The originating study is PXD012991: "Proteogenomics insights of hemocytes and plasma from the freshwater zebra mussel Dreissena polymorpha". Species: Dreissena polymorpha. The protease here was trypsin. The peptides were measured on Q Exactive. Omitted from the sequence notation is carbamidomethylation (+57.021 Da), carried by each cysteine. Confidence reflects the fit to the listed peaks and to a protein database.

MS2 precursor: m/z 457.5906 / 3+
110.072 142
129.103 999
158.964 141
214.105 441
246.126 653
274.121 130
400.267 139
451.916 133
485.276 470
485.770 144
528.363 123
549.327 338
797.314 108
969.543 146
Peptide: CIKPNETKRPK, 90%
Modifications: only the fixed ones; Formula: C58H103N19O17S; Calculated mass: 1369.7500 Da; Share of listed intensity explained: 76%; Backbone bonds with an ion: 4 of 10; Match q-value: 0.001; Protein's organism: Dreissena polymorpha; Residues whose order the peaks leave open: C1-I2, P4-T7, R9-K11
Peaks accounted for: 400.267 = y3, 528.363 = y4, 969.543 = y8, 485.276 = y8++, 549.327 = y9++, 274.121 = b2, 129.103 = y1-H2O, 246.126 = a2, 451.916 = parent-NH3+++